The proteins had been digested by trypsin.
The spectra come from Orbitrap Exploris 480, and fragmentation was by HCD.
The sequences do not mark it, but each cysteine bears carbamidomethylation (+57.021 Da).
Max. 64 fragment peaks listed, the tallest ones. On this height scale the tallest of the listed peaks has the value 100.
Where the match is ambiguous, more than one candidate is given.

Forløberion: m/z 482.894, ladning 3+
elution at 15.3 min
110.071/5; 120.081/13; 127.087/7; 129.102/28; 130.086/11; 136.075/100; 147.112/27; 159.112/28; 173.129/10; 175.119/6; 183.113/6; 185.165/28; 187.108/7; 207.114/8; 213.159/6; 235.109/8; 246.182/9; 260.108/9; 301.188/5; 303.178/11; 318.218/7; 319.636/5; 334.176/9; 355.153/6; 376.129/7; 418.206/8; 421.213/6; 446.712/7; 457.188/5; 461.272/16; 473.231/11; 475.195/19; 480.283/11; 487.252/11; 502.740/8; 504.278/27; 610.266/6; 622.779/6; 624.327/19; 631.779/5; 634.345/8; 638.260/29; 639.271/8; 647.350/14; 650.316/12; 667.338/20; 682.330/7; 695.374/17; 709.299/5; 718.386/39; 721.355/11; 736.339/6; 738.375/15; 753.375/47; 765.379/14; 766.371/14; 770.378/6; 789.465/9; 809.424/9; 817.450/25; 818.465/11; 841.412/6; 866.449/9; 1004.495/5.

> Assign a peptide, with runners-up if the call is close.
VCSQYAAYGEK[Carbamyl]K - strong

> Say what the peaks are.
147.112: y1, 318.218: y2, 504.278: y4, 667.338: y5, 334.176: y5++, 738.375: y6, 809.424: y7, 260.108: b2, 475.195: b4, 638.260: b5, 709.299: b6, 129.102: y1-H2O, 130.086: y1-NH3, 301.188: y2-NH3, 487.252: y4-NH3, 650.316: y5-NH3, 721.355: y6-NH3, 457.188: b4-H2O, 610.266: a5, 376.129: internal-CSQ, 136.075: imm. Y